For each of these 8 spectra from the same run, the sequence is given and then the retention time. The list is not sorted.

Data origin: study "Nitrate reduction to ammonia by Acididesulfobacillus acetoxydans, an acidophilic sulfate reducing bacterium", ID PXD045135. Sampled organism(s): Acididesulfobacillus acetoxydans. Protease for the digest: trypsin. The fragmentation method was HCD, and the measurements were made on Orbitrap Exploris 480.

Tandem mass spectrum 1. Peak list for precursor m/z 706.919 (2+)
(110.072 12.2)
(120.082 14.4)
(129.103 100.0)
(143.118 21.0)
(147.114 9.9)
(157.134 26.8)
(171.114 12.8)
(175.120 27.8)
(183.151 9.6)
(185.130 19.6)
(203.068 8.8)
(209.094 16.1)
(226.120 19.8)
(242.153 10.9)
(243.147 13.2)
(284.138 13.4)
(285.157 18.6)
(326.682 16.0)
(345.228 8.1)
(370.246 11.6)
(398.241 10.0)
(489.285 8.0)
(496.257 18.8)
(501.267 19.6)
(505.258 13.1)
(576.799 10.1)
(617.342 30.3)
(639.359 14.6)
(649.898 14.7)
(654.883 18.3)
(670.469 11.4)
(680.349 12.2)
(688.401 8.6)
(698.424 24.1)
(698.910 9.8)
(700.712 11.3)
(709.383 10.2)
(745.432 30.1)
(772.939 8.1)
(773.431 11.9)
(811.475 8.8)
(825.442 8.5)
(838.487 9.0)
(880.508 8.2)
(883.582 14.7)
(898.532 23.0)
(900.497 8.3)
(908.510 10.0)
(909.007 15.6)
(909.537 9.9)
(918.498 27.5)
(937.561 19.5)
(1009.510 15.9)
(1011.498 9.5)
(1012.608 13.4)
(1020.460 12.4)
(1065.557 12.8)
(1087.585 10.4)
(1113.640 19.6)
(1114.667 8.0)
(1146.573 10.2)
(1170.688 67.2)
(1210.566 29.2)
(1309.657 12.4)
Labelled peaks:
- y(1), 175.120
- y(3), 345.228
- y(6), 670.469
- y(8), 883.582
- y(9), 1012.608
- y(11), 1170.688
- y(12)++, 649.898
- b(2), 243.147
- b(2)-NH3, 226.120
Proposed peptides:
- NKGTENVVLIGIR (99%)
RT (min): 22.1

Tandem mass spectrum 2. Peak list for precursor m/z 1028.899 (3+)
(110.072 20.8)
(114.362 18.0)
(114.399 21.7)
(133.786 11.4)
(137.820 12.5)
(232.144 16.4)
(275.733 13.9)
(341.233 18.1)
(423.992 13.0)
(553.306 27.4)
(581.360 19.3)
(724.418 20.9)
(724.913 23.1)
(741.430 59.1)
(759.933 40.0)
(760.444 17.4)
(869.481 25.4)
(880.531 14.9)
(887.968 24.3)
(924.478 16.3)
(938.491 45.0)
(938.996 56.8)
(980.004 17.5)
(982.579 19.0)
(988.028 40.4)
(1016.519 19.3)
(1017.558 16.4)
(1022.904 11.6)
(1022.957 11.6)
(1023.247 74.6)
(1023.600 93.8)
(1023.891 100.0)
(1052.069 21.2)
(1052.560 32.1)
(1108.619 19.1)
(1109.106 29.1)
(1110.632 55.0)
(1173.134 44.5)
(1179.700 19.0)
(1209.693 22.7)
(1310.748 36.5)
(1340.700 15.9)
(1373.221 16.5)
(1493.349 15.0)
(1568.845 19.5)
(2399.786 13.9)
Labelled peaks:
- y(2), 232.144
- y(7), 741.430
- y(8), 869.481
- y(9), 982.579
- y(11), 1110.632
- y(12), 1209.693
- y(17)++, 887.968
- b(3), 341.233
- b(5), 553.306
- b(8), 880.531
- b(11), 1179.700
- b(12), 1310.748
- b(13)++, 724.418
- b(14)++, 759.933
- b(17)++, 938.491
- b(18)++, 988.028
- b(19)++, 1016.519
- b(20)++, 1052.069
- b(11)-H2O++, 581.360
- parent-H2O+++, 1022.904
- imm H, 110.072
- b(13)++ 13C, 724.913
- b(17)++ 13C, 938.996
Proposed peptides:
- AIRPDTILLSVMHANNEVGAIQPVAEIGR (99%)
RT (min): 40.7

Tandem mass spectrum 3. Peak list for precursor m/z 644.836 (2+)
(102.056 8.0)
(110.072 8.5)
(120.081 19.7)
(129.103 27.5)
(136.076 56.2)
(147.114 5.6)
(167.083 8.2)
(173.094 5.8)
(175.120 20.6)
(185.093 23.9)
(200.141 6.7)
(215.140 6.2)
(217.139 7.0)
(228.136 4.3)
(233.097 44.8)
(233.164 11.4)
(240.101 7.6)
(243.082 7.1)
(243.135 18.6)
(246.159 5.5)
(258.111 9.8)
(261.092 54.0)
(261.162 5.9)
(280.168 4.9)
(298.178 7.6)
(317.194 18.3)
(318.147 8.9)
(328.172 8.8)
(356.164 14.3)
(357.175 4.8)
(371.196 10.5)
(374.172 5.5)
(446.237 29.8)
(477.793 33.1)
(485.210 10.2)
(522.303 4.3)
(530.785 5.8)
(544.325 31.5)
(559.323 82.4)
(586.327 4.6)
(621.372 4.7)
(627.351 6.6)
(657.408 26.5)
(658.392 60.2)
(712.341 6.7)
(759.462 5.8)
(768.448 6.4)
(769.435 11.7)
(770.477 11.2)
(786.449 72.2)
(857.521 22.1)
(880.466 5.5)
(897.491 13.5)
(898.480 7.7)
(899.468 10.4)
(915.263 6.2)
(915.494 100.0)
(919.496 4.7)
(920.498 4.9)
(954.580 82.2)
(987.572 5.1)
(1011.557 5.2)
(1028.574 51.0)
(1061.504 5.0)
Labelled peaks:
- y(1), 175.120
- y(2), 246.159
- y(3), 317.194
- y(4), 446.237
- y(5), 559.323
- y(5)++, 280.168
- y(6), 658.392
- y(7), 786.449
- y(8), 915.494
- y(9), 1028.574
- b(2), 261.092
- b(3), 374.172
- y(7)-H2O, 768.448
- y(7)-NH3, 769.435
- y(8)-H2O, 897.491
- y(8)-NH3, 898.480
- y(9)-NH3, 1011.557
- b(2)-H2O, 243.082
- b(3)-H2O, 356.164
- b(4)-H2O, 485.210
- b(6)-H2O, 712.341
- a(1), 102.056
- a(2), 233.097
- QV-CO internal, 200.141
- IE-CO internal, 215.140
- QV internal, 228.136
- EQ-H2O internal, 240.101
- IE internal, 243.135
- EQ internal, 258.111
- IEQ internal, 371.196
Proposed peptides:
- EMIEQVLEAAR (99%)
Probably co-isolated: ATYPSLLGLAGAR (2+), giving b(2) 173.094, y(6) 544.325, y(7) 657.408, y(9) 857.521, y(10) 954.580
RT (min): 31.1

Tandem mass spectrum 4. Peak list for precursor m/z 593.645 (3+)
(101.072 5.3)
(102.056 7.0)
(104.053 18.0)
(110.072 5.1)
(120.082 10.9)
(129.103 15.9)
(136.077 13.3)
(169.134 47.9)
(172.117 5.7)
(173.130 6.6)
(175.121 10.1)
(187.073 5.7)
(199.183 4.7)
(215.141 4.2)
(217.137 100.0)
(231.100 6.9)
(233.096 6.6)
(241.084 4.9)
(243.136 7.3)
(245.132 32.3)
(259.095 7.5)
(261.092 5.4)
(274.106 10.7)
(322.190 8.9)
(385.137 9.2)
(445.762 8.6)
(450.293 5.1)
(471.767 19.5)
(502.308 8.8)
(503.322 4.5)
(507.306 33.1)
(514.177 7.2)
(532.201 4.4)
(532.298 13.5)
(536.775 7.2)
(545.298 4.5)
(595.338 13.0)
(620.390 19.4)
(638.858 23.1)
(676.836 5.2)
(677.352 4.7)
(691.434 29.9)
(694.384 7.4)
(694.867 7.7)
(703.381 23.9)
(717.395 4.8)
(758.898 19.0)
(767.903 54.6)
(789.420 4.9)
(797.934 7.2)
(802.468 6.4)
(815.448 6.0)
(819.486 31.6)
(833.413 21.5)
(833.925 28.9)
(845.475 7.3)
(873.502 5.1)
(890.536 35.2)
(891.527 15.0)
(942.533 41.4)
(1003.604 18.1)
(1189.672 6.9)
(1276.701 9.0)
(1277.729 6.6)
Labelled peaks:
- y(1), 175.121
- y(2), 322.190
- y(4), 507.306
- y(5), 620.390
- y(6), 691.434
- y(7), 819.486
- y(8), 890.536
- y(8)++, 445.762
- y(9), 1003.604
- y(9)++, 502.308
- y(11), 1189.672
- y(11)++, 595.338
- y(12), 1276.701
- y(12)++, 638.858
- y(13)++, 703.381
- y(14)++, 767.903
- y(15)++, 833.413
- b(2), 245.132
- y(7)-NH3, 802.468
- y(8)-NH3, 873.502
- y(13)-NH3++, 694.867
- y(14)-H2O++, 758.898
- a(2), 217.137
- GE internal, 187.073
- EL-CO internal, 215.141
- EE-CO internal, 231.100
- ME-CO internal, 233.096
- EE-H2O internal, 241.084
- EL internal, 243.136
- EE internal, 259.095
- ME internal, 261.092
- ESG internal, 274.106
- imm Q, 101.072
- imm E, 102.056
- imm M, 104.053
- imm F, 120.082
Proposed peptides:
- IMEESGELAQAIGKFR (99%)
RT (min): 30.0

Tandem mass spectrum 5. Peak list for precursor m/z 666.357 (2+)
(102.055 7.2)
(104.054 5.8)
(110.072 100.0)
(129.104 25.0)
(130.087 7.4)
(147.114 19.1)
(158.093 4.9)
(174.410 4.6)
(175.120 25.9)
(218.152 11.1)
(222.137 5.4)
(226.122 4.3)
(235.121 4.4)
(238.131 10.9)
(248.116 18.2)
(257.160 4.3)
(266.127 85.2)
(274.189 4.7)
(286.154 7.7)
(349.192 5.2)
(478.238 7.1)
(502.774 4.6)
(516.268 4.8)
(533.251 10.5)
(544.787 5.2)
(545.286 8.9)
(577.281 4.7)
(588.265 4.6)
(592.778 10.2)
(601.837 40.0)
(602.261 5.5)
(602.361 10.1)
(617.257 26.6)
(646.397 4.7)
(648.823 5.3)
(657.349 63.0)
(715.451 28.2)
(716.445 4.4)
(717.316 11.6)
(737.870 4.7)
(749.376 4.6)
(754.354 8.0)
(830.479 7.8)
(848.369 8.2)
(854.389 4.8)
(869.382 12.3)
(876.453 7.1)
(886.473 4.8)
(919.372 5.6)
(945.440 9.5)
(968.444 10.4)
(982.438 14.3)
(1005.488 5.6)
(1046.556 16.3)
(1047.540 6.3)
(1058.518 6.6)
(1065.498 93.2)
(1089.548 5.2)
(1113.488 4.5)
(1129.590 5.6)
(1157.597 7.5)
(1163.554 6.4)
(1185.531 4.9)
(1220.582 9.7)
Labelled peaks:
- y(1), 175.120
- y(2), 274.189
- y(5), 602.361
- y(6), 715.451
- y(7), 830.479
- y(9), 1046.556
- y(10)++, 601.837
- b(2), 286.154
- b(5), 617.257
- b(8), 945.440
- b(9), 1058.518
- b(10), 1157.597
- y(1)-NH3, 158.093
- y(2)-NH3, 257.160
- a(1), 102.055
- a(10), 1129.590
- parent-H2O++, 657.349
Proposed peptides:
- ERSEDISQLVR (99%)
Probably co-isolated: IGGTEDDISVTAR (2+), giving y(6) 646.397, y(8) 876.453, y(9) 1005.488, y(11) 1163.554, y(12) 1220.582
RT (min): 16.9

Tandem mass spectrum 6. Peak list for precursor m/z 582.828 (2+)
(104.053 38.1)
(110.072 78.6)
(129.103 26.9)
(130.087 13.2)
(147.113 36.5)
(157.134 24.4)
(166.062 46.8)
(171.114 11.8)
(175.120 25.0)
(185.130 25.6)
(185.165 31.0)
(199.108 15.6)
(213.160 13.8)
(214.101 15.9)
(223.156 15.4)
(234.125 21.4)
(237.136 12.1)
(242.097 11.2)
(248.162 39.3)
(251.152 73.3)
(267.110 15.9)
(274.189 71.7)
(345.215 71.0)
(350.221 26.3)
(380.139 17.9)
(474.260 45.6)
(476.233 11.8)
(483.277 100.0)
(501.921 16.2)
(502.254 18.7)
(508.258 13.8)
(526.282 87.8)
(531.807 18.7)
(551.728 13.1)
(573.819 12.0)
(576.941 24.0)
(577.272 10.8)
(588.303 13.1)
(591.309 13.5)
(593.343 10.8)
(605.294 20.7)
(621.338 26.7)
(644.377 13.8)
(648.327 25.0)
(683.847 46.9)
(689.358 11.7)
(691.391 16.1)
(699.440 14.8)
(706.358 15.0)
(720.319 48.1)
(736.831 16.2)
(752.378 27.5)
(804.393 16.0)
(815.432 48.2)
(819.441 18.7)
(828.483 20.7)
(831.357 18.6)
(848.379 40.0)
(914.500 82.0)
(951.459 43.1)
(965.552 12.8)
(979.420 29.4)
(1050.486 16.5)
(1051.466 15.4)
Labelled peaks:
- y(1), 147.113
- y(2), 248.162
- y(4), 474.260
- y(5), 588.303
- y(7), 815.432
- y(8), 914.500
- y(9)++, 526.282
- b(2), 251.152
- b(3), 350.221
- b(6), 691.391
- y(1)-H2O, 129.103
- y(1)-NH3, 130.087
- a(2), 223.156
- parent-H2O++, 573.819
- imm H, 110.072
Proposed peptides:
- IHVNINPETK (99%)
Probably co-isolated: LAMQDSEDVR (2+), giving y(1) 175.120, b(2) 185.130, y(2) 274.189, y(5) 605.294, y(6) 720.319, y(7) 848.379, y(8) 979.420
RT (min): 12.0

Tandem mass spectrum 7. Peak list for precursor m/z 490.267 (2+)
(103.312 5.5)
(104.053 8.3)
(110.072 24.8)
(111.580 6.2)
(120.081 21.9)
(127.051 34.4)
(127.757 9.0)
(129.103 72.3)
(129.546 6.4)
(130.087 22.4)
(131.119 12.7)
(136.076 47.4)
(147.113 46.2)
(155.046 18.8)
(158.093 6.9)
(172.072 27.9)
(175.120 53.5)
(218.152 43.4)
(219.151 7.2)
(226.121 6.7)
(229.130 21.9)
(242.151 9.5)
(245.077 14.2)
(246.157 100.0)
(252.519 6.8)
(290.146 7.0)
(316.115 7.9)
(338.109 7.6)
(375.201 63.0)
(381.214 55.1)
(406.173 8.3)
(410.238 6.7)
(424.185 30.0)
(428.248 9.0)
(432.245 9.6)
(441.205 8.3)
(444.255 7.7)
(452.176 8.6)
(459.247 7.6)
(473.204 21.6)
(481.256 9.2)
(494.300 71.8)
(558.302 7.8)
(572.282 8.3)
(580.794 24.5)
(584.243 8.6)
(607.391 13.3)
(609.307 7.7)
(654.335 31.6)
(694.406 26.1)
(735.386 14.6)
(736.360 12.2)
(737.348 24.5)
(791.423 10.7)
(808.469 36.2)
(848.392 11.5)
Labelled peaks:
- y(1), 147.113
- y(2), 218.152
- y(3), 381.214
- y(4), 494.300
- y(5), 607.391
- y(6), 694.406
- y(7), 808.469
- b(2), 172.072
- y(1)-H2O, 129.103
- y(1)-NH3, 130.087
- y(7)-NH3, 791.423
- b(2)-NH3, 155.046
- parent-H2O++, 481.256
- imm Y, 136.076
Proposed peptides:
- GNNSILYAK (99%)
RT (min): 12.4

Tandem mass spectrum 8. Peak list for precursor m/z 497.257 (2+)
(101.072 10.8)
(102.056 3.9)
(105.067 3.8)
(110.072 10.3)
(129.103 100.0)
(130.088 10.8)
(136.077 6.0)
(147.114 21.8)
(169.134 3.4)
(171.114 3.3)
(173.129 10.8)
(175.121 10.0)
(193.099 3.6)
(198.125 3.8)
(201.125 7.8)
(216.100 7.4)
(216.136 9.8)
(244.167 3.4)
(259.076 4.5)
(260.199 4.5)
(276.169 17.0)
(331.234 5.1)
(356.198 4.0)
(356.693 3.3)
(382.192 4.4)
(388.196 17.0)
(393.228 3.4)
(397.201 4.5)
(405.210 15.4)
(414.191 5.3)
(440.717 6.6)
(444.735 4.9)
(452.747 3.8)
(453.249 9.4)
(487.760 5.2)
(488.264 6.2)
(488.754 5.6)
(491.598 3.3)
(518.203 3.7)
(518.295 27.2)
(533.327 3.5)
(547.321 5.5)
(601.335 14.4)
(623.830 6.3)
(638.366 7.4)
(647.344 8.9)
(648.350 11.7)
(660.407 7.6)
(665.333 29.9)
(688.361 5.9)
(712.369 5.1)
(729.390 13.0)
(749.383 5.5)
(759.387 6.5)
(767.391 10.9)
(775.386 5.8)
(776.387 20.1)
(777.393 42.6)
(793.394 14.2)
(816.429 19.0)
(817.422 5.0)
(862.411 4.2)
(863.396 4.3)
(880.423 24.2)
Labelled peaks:
- y(1), 175.121
- y(2), 276.169
- y(3), 405.210
- y(4), 518.295
- y(5), 665.333
- y(6), 793.394
- y(6)++, 397.201
- y(7), 880.423
- y(7)++, 440.717
- b(2), 201.125
- y(5)-CH4SO, 601.335
- y(6)-CH4SO, 729.390
- y(6)-H2O, 775.386
- y(6)-H2O++, 388.196
- y(7)-CH4SO, 816.429
- y(7)-H2O, 862.411
- y(7)-NH3, 863.396
- a(2), 173.129
- imm Q, 101.072
- imm E, 102.056
Proposed peptides:
- LSQM(+15.99)LETR (99%)
RT (min): 8.4